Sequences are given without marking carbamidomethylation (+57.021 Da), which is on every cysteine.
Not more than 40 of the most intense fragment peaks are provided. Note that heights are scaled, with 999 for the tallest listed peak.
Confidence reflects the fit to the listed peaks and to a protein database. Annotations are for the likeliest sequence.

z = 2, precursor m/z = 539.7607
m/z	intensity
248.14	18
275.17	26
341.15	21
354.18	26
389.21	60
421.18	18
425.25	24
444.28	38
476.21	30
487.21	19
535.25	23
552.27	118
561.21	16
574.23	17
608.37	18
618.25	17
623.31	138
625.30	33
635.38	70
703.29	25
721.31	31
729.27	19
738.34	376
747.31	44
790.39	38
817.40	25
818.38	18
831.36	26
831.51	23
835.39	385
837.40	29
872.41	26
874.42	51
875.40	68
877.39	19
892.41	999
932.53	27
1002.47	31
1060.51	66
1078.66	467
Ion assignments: 389.21 = y_3 +NQK, 552.27 = y_4 +Y, 623.31 = y_5 +A, 738.34 = y_6 +D, 835.39 = y_7 +P, 892.41 = y_8 +G, 535.25 = y_4-NH3, 721.31 = y_6-NH3
Top hit: SVGPDAYNQK
Match probability: 99%
Mods: none; Formula: C46H71N13O17; Precursor mass error: -2.1 ppm; Bond coverage: 6 of 9; Precursor neutral mass: 1077.507 Da; Order not shown by the fragments: S1-V2, N8-K10

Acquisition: The digestion used trypsin. For these measurements the instrument was timsTOF Pro.